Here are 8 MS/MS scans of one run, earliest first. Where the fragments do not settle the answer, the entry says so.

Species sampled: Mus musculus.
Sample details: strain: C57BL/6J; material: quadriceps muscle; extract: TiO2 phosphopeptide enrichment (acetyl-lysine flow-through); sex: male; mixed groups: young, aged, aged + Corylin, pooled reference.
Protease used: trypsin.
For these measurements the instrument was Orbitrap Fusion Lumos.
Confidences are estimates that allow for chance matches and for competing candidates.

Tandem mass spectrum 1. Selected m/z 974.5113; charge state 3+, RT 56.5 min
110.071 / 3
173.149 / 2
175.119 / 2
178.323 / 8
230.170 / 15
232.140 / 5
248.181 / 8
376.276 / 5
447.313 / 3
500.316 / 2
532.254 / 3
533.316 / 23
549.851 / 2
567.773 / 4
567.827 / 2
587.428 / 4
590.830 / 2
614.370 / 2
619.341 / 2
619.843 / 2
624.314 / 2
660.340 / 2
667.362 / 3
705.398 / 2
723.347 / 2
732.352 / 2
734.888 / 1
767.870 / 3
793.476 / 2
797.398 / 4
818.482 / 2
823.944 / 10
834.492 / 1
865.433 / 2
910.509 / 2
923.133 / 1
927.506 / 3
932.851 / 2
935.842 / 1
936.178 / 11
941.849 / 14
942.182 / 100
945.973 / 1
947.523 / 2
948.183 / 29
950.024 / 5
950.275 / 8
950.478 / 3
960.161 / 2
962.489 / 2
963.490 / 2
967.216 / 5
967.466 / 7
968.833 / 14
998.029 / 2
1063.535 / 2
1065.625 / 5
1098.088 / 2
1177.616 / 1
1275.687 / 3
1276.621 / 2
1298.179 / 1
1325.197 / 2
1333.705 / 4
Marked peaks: 376.276 (y1) | 447.313 (y2) | 705.398 (y4) | 818.482 (y5) | 947.523 (y6) | 1177.616 (y8) | 1333.705 (y9) | 667.362 (y9++) | 1276.621 (b6) | 941.849 (prec-H3PO4+++) | 968.833 (prec-NH3+++) | 230.170 (tag ion)
Interpretation: (tmt)-TK(tmt)Y(ph)ETDAIQRTEELEEAK(tmt)
How sure: more likely than not
Not ruled out: (tmt)-T(ph)K(tmt)YETDAIQRTEELEEAK(tmt) [less likely]
Same sequence; the site is what is uncertain.

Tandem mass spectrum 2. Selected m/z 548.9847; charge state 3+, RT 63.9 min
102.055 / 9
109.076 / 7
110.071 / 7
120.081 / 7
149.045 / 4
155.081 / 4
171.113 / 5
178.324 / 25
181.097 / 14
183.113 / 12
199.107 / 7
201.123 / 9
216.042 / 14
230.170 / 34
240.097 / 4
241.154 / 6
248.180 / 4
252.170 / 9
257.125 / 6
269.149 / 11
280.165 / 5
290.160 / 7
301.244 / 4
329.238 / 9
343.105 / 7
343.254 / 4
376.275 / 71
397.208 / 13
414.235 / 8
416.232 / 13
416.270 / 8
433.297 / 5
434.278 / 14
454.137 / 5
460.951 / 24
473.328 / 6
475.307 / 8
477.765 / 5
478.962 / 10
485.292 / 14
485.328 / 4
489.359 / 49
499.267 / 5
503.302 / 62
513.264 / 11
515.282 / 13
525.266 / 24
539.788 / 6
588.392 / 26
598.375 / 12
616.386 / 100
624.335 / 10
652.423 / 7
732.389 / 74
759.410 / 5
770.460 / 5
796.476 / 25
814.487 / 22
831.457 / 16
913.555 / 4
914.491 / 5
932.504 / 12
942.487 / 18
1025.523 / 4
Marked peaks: 376.275 (y1) | 489.359 (y2) | 732.389 (y3) | 831.457 (y4) | 416.232 (y4++) | 932.504 (y5) | 515.282 (y6++) | 329.238 (b1) | 416.270 (b2) | 503.302 (b3) | 616.386 (b4) | 814.487 (b6) | 913.555 (b7) | 914.491 (y5-H2O) | 485.292 (b3-H2O) | 598.375 (b4-H2O) | 796.476 (b6-H2O) | 301.244 (a1) | 475.307 (a3) | 588.392 (a4) | 171.113 (internal PT-CO) | 181.097 (internal PT-H2O) | 183.113 (internal SL-H2O) | 199.107 (internal PT) | 201.123 (internal SL) | 343.105 (internal VY(ph)) | 216.042 (Y(ph) immonium) | 230.170 (tag ion)
Interpretation: (tmt)-VSSLPTVY(ph)LK(tmt)
How sure: almost certain
Modifications: a TMT 6/10/11-plex tag on the N-terminus, phosphorylation on Y8 and a TMT 6/10/11-plex tag on K10
Precursor error: +1.1 ppm

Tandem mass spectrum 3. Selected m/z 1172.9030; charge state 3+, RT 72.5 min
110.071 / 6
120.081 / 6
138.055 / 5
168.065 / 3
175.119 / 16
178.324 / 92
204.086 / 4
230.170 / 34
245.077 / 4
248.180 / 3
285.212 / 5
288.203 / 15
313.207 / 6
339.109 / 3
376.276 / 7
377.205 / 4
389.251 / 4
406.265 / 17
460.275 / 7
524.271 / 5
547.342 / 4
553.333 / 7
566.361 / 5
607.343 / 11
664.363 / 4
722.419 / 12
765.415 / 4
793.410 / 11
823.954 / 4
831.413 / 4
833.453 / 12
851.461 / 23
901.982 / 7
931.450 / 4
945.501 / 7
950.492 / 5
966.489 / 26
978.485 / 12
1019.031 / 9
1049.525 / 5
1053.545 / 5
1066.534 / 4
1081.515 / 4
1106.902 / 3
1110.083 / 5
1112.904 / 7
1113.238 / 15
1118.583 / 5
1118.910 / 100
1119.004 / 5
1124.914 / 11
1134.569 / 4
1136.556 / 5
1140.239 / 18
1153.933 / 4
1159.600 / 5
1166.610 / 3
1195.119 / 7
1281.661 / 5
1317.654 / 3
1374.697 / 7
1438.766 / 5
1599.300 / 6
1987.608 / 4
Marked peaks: 175.119 (y1) | 288.203 (y2) | 389.251 (y3) | 722.419 (y6) | 851.461 (y7) | 966.489 (y8) | 1081.515 (y9) | 1438.766 (y10) | 833.453 (y12++) | 901.982 (y13++) | 945.501 (y14++) | 1019.031 (y15++) | 377.205 (b1) | 524.271 (b2) | 1053.545 (y16-H3PO4++) | 1110.083 (y17-H3PO4++) | 1281.661 (y21-H3PO4++) | 1374.697 (y23-H3PO4++) | 460.275 (b2-CH4SO) | 607.343 (b3-CH4SO) | 664.363 (b4-CH4SO) | 793.410 (b5-CH4SO) | 978.485 (b7-CH4SO) | 1049.525 (b8-CH4SO) | 1136.556 (b9-CH4SO) | 1140.239 (prec-H3PO4+++) | 110.071 (H immonium) | 120.081 (F immonium) | 230.170 (tag ion)
Interpretation: (tmt)-M(ox)FFGEGQASLS(ph)FSHLNK(tmt)DDEGLYTLR
How sure: highly likely
Modifications: a TMT 6/10/11-plex tag on the N-terminus, oxidation on M1, phosphorylation on S11 and a TMT 6/10/11-plex tag on K17
Precursor error: +1.0 ppm
Protein's organism: Mus musculus

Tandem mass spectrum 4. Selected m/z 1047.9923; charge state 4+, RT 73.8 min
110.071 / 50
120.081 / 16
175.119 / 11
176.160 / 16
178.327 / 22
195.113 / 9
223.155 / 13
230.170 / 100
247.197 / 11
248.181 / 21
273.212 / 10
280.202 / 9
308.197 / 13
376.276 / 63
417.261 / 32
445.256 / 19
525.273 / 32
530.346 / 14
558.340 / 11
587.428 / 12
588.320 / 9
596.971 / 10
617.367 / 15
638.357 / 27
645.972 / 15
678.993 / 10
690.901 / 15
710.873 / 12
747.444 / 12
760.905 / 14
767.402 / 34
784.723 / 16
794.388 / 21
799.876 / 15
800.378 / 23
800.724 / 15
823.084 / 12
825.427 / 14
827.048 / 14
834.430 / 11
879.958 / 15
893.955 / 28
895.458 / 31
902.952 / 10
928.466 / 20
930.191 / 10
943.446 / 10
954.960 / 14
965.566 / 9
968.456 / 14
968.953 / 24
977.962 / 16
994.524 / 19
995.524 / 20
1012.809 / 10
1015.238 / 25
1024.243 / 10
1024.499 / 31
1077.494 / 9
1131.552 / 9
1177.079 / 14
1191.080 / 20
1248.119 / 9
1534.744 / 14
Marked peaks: 376.276 (y1) | 525.273 (y2) | 638.357 (y3) | 767.402 (y4) | 895.458 (y5) | 994.524 (y6) | 799.876 (y12++) | 588.320 (b6++) | 1534.744 (y12-CH4SO) | 760.905 (b9-H3PO4++) | 825.427 (b10-H3PO4++) | 893.955 (b11-H3PO4++) | 968.456 (b12-H3PO4++) | 308.197 (internal PPL) | 445.256 (internal PPLH) | 558.340 (internal PPLHI) | 110.071 (H immonium) | 230.170 (tag ion) | 800.378 (y12++ M+1) | 968.953 (b12-H3PO4++ M+1) | 995.524 (y6 M+1)
Interpretation: (tmt)-ESEK(tmt)ENYLS(ph)EHC(mmts)PPLHIPGSM(ox)SEVQELC(mmts)K(tmt)
How sure: more likely than not
Not ruled out: (tmt)-ES(ph)EK(tmt)ENYLSEHC(mmts)PPLHIPGSM(ox)SEVQELC(mmts)K(tmt) [less likely]
Same sequence; the site is what is uncertain.
Protein's organism: Mus musculus

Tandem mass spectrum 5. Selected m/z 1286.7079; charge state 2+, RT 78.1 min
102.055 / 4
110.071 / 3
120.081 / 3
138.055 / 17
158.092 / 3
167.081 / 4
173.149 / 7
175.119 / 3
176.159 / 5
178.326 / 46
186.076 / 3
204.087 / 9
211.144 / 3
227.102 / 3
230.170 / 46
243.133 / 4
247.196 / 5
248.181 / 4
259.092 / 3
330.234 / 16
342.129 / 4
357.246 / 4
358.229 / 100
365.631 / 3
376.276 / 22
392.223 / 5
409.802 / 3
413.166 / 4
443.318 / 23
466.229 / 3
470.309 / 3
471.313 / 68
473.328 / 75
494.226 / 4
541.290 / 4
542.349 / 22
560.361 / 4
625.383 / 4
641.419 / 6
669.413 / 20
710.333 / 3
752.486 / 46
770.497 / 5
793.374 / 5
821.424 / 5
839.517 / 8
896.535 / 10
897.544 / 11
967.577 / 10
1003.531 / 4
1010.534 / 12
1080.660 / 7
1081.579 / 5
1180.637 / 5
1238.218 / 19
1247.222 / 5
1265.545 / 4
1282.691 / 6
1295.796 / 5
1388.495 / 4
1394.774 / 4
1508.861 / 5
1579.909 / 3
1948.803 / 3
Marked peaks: 376.276 (y1) | 473.328 (y2) | 560.361 (y3) | 770.497 (y5) | 358.229 (b1) | 471.313 (b2) | 669.413 (b4) | 1010.534 (b7) | 1081.579 (b8) | 1180.637 (b9) | 1394.774 (b11) | 542.349 (y3-H2O) | 752.486 (y5-H2O) | 839.517 (y6-H3PO4) | 896.535 (y7-H3PO4) | 967.577 (y8-H3PO4) | 1080.660 (y9-H3PO4) | 330.234 (a1) | 443.318 (a2) | 641.419 (a4) | 211.144 (internal IP) | 227.102 (internal PE) | 342.129 (internal PED) | 413.166 (internal PEDA) | 102.055 (E immonium) | 230.170 (tag ion) | 897.544 (y7-H3PO4 M+1)
Interpretation: (tmt)-QIPTPEDAVTILAGS(ph)PLSPK(tmt)
How sure: more likely than not
Not ruled out: (tmt)-QIPTPEDAVTILAGSPLS(ph)PK(tmt) [less likely]
Same sequence; the site is what is uncertain.
Protein's organism: Mus musculus

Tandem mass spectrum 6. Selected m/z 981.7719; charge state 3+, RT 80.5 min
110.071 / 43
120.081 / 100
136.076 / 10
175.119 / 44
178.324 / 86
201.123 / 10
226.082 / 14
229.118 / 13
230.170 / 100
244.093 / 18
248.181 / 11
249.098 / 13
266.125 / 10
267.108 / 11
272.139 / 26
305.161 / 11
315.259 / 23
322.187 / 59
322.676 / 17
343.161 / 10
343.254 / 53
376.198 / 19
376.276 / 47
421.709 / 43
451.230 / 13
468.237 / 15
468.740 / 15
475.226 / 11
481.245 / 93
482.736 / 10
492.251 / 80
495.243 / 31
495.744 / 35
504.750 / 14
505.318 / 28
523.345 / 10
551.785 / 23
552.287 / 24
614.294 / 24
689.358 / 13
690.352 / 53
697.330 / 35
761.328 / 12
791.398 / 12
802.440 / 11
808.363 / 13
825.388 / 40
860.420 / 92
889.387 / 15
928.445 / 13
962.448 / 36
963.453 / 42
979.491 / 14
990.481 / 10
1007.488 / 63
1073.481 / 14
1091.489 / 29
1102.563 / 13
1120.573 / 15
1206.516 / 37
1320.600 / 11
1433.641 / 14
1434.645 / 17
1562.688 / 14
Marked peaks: 175.119 (y1) | 322.187 (y2) | 451.230 (y3) | 614.294 (y4) | 761.328 (y5) | 889.387 (y6) | 343.254 (b1) | 492.251 (b2) | 690.352 (b4) | 791.398 (b5) | 305.161 (y2-NH3) | 697.330 (y5-CH4SO) | 825.388 (y6-CH4SO) | 962.448 (y7-CH4SO) | 1091.489 (y8-CH4SO) | 1206.516 (y9-CH4SO) | 1433.641 (y11-CH4SO) | 1562.688 (y12-CH4SO) | 860.420 (b6-H3PO4) | 1007.488 (b7-H3PO4) | 1120.573 (b8-H3PO4) | 315.259 (a1) | 343.161 (internal VEN) | 110.071 (H immonium) | 120.081 (F immonium) | 136.076 (Y immonium) | 230.170 (tag ion) | 963.453 (y7-CH4SO M+1) | 1434.645 (y11-CH4SO M+1)
Interpretation: (tmt)-LC(mmts)PTTS(ph)FLVENLDEHQM(ox)YEFR
How sure: almost certain
Modifications: a TMT 6/10/11-plex tag on the N-terminus, methylthio (MMTS) blocking on C2, phosphorylation on S6 and oxidation on M17
Precursor error: +1.6 ppm
Protein's organism: Mus musculus

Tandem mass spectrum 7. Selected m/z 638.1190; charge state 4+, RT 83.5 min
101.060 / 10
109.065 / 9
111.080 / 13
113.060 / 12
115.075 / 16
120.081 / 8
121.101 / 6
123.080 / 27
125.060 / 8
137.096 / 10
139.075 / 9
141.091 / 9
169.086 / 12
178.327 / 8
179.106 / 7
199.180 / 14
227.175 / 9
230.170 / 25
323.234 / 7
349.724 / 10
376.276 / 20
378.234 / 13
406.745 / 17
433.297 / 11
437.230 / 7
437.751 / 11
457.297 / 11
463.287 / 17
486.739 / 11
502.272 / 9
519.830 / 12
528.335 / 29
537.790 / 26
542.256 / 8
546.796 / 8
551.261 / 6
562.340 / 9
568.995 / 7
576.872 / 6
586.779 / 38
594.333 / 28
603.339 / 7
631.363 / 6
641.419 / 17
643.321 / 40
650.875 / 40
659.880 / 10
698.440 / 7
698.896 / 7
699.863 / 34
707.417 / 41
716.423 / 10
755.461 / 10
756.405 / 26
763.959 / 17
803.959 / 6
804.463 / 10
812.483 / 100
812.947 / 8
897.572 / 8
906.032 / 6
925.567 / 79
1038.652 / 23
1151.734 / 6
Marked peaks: 376.276 (y1) | 433.297 (y2) | 562.340 (y3) | 486.739 (y6++) | 551.261 (y7++) | 586.779 (y8++) | 643.321 (y9++) | 699.863 (y10++) | 756.405 (y11++) | 812.947 (y12++) | 457.297 (b2) | 528.335 (b3) | 641.419 (b4) | 698.440 (b5) | 755.461 (b6) | 812.483 (b7) | 925.567 (b8) | 1038.652 (b9) | 1151.734 (b10) | 631.363 (y4-H3PO4) | 437.751 (y6-H3PO4++) | 502.272 (y7-H3PO4++) | 542.256 (y7-H2O++) | 537.790 (y8-H3PO4++) | 594.333 (y9-H3PO4++) | 650.875 (y10-H3PO4++) | 707.417 (y11-H3PO4++) | 763.959 (y12-H3PO4++) | 906.032 (y16-H3PO4++) | 897.572 (a8) | 199.180 (internal LL-CO) | 227.175 (internal LL) | 230.170 (tag ion)
Interpretation: (tmt)-NLALGGGLLLLLAESRS(ph)EGK(tmt)
How sure: more likely than not
Not ruled out: (tmt)-NLALGGGLLLLLAES(ph)RSEGK(tmt) [less likely]
Same sequence; the site is what is uncertain.
Protein's organism: Mus musculus

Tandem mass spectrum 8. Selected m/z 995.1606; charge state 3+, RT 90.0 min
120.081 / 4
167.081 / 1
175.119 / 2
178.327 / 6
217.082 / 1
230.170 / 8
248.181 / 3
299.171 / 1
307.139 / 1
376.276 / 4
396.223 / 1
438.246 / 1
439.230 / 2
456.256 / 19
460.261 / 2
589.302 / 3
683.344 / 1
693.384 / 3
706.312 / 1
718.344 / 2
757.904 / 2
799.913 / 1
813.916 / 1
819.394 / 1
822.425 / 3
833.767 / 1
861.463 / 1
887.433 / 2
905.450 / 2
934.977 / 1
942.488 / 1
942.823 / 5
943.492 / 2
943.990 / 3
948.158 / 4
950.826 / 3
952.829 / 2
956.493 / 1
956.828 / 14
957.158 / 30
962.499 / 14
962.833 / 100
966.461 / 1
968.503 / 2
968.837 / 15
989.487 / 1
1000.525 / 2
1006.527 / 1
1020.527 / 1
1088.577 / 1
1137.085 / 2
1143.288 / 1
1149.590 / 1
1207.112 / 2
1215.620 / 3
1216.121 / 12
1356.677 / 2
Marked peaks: 175.119 (y1) | 456.256 (y4) | 460.261 (b2) | 589.302 (b3) | 718.344 (b4) | 693.384 (b9++) | 757.904 (b10++) | 822.425 (b11++) | 943.492 (b13++) | 438.246 (y4-H2O) | 439.230 (y4-NH3) | 683.344 (y7-H3PO4) | 887.433 (y9-H3PO4) | 1000.525 (y10-H3PO4) | 1006.527 (y18-H3PO4++) | 813.916 (b11-NH3++) | 934.977 (b13-NH3++) | 1137.085 (b17-NH3++) | 1215.620 (b19-H3PO4++) | 962.499 (prec-H3PO4+++) | 989.487 (prec-NH3+++) | 120.081 (F immonium) | 230.170 (tag ion) | 943.990 (b13++ M+1)
Interpretation: (tmt)-TEEERLRLEEELELGFSAS(ph)PPSR
How sure: highly likely
Not ruled out: (tmt)-TEEERLRLEEELELGFS(ph)ASPPSR [less likely]
Same sequence; the site is what is uncertain.
Modifications: a TMT 6/10/11-plex tag on the N-terminus and phosphorylation on S19
Precursor error: +2.0 ppm
Protein's organism: Mus musculus